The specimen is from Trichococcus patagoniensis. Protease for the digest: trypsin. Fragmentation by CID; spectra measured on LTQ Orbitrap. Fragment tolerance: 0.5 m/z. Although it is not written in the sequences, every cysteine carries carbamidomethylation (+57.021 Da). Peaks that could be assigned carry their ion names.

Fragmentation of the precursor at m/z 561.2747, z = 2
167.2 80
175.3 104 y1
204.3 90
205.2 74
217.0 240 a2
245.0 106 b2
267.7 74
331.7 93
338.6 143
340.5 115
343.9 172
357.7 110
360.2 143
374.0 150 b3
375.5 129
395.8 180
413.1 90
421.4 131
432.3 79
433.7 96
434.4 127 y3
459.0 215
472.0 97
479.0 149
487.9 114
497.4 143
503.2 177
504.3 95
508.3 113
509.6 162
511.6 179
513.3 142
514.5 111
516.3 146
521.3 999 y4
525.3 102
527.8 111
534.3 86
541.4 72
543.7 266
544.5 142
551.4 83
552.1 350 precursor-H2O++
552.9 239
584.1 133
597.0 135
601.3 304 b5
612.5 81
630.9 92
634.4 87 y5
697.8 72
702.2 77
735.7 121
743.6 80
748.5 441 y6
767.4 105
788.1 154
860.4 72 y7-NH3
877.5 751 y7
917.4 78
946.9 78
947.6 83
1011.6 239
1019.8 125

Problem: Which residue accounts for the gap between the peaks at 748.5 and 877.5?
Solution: Peak-to-peak difference 129.0; matches glutamate (E), residue mass 129.0.

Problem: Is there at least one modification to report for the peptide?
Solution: The answer is no.

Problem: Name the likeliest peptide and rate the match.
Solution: IMENISCVR
Estimated probability: 99%

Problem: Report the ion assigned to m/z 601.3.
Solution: It is b5 at m/z 601.3: the first 5 residues (IMENI), charge 1+.

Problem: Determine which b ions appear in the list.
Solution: b2, b3 and b5.

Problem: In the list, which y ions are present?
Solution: y1, y3, y4, y5, y6 and y7.

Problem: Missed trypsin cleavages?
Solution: No missed sites.